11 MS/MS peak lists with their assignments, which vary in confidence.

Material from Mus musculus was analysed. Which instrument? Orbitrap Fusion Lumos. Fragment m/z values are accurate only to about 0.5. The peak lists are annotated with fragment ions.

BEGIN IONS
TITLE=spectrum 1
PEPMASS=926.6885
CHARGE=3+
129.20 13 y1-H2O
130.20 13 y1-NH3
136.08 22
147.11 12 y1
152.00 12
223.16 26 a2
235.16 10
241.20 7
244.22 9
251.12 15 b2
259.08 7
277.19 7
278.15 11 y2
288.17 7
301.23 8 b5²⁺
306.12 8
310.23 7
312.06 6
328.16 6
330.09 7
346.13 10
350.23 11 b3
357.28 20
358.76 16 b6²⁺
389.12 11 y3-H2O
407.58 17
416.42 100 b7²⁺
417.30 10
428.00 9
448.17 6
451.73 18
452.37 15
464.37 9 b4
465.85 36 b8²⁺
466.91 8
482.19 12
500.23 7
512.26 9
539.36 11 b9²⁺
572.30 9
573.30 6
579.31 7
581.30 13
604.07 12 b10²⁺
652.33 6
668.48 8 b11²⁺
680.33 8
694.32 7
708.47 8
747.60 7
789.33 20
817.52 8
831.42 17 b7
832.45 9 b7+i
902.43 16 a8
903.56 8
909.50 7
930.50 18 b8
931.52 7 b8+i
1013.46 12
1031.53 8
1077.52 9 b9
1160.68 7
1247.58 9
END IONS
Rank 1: HIVNHDDVFEESEELS(+79.97)S(+79.97)DEEMK 0.70 / HIVNHDDVFEES(+79.97)EELSS(+79.97)DEEMK 0.15 / HIVNHDDVFEES(+79.97)EELS(+79.97)SDEEMK 0.15
Too few site-determining ions to place the modification firmly.
Source protein: Erbin (Erbin, Q80TH2); Observed mass: 2777.044 Da

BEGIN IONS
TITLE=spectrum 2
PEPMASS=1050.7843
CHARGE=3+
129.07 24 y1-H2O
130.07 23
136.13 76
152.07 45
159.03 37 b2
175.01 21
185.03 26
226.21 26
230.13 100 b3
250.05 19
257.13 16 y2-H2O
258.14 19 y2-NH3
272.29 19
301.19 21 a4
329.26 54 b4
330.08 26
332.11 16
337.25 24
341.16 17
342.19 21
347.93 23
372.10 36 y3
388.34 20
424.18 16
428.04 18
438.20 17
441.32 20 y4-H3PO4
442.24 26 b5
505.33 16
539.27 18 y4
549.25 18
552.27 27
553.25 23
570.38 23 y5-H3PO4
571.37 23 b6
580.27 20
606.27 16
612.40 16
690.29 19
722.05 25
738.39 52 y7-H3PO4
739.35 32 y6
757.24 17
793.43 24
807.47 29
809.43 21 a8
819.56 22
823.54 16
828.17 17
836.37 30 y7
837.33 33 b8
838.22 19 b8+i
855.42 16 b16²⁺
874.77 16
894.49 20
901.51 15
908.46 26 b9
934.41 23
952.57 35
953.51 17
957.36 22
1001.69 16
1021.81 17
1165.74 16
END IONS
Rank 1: SAAVLEEHAQEDTAQETHLSS(+79.97)PAES(+79.97)PQK 0.50 / SAAVLEEHAQEDTAQET(+79.97)HLSSPAES(+79.97)PQK 0.20 / SAAVLEEHAQEDTAQETHLS(+79.97)SPAES(+79.97)PQK 0.20
Too few site-determining ions to place the modification firmly.
Source protein: Ankyrin repeat and sterile alpha motif domain-containing protein 1B (Anks1b, Q8BIZ1); Observed mass: 3149.331 Da

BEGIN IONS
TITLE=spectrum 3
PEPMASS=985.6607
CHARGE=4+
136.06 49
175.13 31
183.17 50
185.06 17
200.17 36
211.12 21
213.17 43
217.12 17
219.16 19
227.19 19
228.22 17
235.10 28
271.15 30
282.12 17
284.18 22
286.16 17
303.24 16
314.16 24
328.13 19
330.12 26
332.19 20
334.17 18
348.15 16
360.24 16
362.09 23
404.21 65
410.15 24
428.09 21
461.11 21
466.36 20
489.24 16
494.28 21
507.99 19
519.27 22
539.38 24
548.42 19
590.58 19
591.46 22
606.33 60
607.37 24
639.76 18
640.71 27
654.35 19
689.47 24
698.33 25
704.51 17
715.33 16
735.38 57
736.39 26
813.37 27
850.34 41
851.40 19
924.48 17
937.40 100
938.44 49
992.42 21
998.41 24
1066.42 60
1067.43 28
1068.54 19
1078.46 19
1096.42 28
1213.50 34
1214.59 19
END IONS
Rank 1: no confident match
Observed mass: 3938.614 Da

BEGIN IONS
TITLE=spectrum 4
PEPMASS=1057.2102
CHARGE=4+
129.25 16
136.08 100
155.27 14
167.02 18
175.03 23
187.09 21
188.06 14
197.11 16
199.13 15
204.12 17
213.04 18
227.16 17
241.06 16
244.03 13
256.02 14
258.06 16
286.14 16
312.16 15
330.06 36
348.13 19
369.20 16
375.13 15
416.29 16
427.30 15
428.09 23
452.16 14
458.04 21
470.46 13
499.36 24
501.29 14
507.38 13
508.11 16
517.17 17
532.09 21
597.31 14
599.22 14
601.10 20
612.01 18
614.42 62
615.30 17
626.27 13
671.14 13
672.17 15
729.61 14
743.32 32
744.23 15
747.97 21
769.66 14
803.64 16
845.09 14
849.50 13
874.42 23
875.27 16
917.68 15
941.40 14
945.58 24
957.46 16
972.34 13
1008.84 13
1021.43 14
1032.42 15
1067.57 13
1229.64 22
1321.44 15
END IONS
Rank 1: no peptide assigned
Observed mass: 4224.812 Da

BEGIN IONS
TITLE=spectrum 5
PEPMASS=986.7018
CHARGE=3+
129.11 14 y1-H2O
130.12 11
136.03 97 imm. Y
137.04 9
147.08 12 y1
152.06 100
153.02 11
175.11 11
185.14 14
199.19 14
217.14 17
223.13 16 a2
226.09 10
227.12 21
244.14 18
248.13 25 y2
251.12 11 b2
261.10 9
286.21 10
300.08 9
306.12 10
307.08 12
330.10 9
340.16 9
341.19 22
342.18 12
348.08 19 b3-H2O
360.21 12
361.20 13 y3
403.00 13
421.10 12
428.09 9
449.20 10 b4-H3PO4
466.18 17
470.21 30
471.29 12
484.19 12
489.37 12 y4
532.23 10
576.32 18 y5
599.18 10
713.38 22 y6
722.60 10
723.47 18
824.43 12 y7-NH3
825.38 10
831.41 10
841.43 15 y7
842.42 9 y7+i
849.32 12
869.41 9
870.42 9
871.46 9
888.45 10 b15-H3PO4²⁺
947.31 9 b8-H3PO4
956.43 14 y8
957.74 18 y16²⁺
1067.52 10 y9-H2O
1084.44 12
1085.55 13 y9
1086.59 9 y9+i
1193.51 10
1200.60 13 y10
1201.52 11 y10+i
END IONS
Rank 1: YSDT(+79.97)TDS(+79.97)DPENEPFDEDQHSQITK 0.25 / YSDTT(+79.97)DS(+79.97)DPENEPFDEDQHSQITK 0.20 / YS(+79.97)DTTDS(+79.97)DPENEPFDEDQHSQITK 0.20 / YSDT(+79.97)T(+79.97)DSDPENEPFDEDQHSQITK 0.15 / anything else 0.20
Too few site-determining ions to place the modification firmly.
Source protein: Phosphatidylinositol 3,4,5-trisphosphate 3-phosphatase and dual-specificity protein phosphatase PTEN (Pten, O08586); Observed mass: 2957.084 Da

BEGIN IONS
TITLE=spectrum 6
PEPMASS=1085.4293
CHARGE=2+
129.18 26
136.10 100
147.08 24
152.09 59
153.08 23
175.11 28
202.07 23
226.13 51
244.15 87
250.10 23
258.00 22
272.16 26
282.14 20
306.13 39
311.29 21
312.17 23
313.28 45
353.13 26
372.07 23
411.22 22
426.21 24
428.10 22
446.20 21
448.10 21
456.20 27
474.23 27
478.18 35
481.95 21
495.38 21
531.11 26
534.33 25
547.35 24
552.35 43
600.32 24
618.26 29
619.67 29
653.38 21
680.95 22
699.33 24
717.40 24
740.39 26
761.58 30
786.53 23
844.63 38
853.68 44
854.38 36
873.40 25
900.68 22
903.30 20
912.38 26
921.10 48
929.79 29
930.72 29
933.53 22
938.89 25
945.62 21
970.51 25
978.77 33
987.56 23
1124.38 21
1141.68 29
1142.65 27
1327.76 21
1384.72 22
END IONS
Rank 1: unassigned
Observed mass: 2168.844 Da

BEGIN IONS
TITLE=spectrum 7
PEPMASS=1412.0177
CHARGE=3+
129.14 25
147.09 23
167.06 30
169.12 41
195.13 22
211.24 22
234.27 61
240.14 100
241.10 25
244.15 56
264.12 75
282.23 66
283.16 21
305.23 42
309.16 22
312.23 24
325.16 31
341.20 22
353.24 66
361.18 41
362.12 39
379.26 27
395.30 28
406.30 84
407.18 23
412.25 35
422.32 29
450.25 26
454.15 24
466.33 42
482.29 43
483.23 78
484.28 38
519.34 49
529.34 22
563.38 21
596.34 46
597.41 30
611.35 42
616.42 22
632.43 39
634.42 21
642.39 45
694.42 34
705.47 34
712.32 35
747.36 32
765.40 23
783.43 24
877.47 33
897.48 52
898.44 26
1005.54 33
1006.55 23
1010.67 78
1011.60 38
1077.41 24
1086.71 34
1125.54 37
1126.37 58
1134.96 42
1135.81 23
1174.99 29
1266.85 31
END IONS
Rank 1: unassigned
Observed mass: 4233.031 Da

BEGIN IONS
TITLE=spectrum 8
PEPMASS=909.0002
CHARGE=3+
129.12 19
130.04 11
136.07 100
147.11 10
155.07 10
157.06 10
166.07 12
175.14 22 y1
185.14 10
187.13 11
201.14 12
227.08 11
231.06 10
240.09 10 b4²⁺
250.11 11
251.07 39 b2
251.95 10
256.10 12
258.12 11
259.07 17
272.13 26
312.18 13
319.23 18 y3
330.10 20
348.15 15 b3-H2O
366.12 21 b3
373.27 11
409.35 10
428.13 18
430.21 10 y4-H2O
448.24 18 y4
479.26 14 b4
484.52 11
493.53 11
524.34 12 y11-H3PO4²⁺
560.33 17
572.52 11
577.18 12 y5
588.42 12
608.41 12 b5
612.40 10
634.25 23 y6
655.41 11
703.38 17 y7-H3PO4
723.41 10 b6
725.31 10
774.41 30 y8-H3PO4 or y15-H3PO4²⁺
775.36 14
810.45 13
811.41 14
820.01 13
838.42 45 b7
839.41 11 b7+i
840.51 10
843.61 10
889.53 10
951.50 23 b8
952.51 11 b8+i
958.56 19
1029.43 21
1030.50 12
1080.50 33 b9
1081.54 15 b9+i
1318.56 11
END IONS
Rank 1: IHDLEDDLEMSS(+79.97)DASDAS(+79.97)GEEGSR 0.35 / IHDLEDDLEMS(+79.97)SDASDAS(+79.97)GEEGSR 0.30 / IHDLEDDLEMSSDAS(+79.97)DAS(+79.97)GEEGSR 0.30
Too few site-determining ions to place the modification firmly.
Source protein: General transcription factor IIF subunit 1 (Gtf2f1, Q3THK3); Observed mass: 2723.979 Da

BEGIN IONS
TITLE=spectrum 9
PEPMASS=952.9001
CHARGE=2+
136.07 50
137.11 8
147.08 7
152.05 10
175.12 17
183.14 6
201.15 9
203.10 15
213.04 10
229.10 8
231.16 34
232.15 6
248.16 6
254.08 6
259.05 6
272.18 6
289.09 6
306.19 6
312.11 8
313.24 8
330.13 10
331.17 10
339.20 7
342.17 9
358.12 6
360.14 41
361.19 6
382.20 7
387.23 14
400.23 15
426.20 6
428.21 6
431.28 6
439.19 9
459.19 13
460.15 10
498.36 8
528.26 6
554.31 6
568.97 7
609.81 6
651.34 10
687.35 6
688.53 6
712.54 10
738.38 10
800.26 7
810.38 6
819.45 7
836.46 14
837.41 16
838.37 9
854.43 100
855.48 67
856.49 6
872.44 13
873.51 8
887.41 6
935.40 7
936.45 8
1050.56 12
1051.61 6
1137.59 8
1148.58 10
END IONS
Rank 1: none found
Observed mass: 1903.786 Da

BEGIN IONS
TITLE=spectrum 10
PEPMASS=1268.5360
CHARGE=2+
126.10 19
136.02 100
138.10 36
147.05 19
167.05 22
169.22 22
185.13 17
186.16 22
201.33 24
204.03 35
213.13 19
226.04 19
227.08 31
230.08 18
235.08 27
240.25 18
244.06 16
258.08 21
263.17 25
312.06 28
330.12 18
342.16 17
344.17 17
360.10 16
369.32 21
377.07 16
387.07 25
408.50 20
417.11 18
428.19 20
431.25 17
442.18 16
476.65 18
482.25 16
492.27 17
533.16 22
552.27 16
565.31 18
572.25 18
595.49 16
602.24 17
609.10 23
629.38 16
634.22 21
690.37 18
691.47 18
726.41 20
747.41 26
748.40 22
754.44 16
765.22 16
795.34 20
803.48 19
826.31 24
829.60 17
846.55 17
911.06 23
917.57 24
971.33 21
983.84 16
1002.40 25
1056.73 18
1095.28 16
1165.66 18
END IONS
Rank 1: unidentified
Observed mass: 2535.057 Da

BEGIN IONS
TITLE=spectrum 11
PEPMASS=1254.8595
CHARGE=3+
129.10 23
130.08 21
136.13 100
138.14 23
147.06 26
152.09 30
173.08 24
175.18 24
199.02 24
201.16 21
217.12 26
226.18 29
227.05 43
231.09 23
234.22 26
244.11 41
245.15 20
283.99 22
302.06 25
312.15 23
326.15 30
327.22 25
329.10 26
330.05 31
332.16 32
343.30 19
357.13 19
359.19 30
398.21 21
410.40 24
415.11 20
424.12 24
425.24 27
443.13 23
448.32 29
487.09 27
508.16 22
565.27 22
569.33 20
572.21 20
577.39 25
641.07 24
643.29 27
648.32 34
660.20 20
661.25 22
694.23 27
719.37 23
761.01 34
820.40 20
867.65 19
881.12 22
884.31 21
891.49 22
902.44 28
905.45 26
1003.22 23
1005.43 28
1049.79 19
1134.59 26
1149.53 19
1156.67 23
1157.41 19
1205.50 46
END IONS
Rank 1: none found
Observed mass: 3761.557 Da